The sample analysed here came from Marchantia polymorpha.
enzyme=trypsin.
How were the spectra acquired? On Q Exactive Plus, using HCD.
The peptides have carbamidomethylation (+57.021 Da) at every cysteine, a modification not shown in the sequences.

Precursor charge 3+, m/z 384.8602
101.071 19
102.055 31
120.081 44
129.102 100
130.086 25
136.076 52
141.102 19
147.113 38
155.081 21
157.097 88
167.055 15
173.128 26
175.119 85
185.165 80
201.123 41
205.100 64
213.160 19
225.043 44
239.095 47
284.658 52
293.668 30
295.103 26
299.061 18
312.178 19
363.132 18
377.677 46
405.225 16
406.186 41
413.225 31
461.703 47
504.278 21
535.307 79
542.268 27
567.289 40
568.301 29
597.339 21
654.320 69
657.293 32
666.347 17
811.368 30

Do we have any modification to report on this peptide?
The answer is no.

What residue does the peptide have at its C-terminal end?
Arginine, symbol R.

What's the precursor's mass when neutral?
1151.559 Da = 3 × (m/z − 1.00728).

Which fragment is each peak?
175.119 -> y1, 312.178 -> y2, 413.225 -> y3, 542.268 -> y4, 657.293 -> y5, 377.677 -> y6++, 811.368 -> y7, 406.186 -> y7++, 213.160 -> b2, 461.703 -> y8-H2O++, 185.165 -> a2, 102.055 -> imm. E

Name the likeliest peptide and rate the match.
#1 IVEGPDETHR (99%)

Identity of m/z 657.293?
m/z 657.293, ion y5, the last 5 residues (DETHR), charge 1+.